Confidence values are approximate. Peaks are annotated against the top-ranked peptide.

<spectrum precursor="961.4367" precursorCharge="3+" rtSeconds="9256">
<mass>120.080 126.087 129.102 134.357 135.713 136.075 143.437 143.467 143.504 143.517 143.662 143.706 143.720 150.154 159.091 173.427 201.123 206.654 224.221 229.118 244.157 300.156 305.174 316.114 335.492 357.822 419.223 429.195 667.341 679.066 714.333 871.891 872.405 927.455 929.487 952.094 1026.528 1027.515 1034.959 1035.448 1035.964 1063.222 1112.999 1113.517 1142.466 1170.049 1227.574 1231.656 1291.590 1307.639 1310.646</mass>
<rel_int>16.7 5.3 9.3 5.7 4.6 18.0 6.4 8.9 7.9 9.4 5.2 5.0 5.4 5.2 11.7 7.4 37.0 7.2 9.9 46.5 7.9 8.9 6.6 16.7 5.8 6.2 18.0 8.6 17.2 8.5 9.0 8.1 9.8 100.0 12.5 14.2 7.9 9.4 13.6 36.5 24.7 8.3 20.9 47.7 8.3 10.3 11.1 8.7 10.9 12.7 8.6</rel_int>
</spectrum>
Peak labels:
120.080 → F immonium
129.102 → y(1)-H2O
136.075 → Y immonium
201.123 → a(2)
229.118 → b(2)
300.156 → b(3)
316.114 → int(AED)
419.223 → y(5)
429.195 → b(4)
667.341 → y(7)
714.333 → b(7)
872.405 → y(16)^2
927.455 → y(9)
1026.528 → y(10)
1035.448 → y(18)^2
1113.517 → y(20)^2
1170.049 → y(21)^2
1227.574 → y(22)^2
1307.639 → y(13)
Peptide matches:
  VEAEDLGVYYC(+57.02)FQ(+0.98)GSHVPYTFGGGTK: 0.85
  VEAEDLGVYYC(+57.02)FQGSHVPYTFGGGTK with an M+1 precursor: 0.05
Formula: C131H184N30O42S
Theoretical neutral mass: 2881.2905 Da
Explained intensity: 61%
Bond coverage: 13 of 25
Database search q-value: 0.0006

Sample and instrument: Digestion of the proteins employed trypsin. The mass spectrometer used was Orbitrap Fusion, with HCD as the fragmentation method.